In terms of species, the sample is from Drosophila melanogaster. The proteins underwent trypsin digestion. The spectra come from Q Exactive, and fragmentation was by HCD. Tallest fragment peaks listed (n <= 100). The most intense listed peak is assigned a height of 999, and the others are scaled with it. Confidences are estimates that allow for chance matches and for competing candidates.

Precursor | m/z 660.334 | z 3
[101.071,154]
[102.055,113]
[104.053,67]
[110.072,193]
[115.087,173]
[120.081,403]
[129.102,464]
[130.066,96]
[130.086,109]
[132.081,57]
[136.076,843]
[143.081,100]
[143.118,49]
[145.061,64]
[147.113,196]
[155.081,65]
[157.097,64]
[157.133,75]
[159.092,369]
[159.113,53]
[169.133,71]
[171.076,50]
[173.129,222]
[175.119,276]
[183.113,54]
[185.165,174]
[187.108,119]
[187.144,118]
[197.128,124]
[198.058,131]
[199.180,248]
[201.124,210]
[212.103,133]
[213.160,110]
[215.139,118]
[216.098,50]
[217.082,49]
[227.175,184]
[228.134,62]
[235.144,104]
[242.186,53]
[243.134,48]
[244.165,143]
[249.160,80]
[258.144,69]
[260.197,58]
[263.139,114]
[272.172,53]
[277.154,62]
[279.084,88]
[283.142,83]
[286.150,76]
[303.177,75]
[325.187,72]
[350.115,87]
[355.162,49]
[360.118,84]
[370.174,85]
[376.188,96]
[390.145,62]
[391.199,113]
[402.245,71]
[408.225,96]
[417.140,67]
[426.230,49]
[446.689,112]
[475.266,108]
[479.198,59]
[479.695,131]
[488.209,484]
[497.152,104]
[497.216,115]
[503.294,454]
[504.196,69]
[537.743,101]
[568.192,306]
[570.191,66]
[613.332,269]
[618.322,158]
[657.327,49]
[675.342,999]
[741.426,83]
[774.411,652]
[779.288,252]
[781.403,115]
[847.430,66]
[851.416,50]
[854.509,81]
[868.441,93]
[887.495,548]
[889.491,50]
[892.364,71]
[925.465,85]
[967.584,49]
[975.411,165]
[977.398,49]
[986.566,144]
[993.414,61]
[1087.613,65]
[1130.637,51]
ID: MM[Oxidation]AM[Oxidation]APNLTVLVGDTVGAR, 50% / M[Oxidation]MAM[Oxidation]APNLTVLVGDTVGAR, 45%
The peaks do not settle the modification site.
Identified fragments (first sequence): y7 = 675.34; y8 = 774.41; y9 = 887.50; y5 = 503.29; b5 = 568.19; y1 = 175.12; b7 = 779.29; b9-H2O = 975.41; y6 = 618.32; y10 = 986.57; b4 = 497.15; b2 = 279.08; APN internal = 283.14; y3-NH3 = 286.15; y3 = 303.18; PNL internal = 325.19; b8 = 892.36; y4 = 402.25; TVG internal = 258.14; b5-CH4SO = 504.20; M immonium = 104.05; y11 = 1087.61; VGA internal = 228.13; b9 = 993.41; y7-H2O = 657.33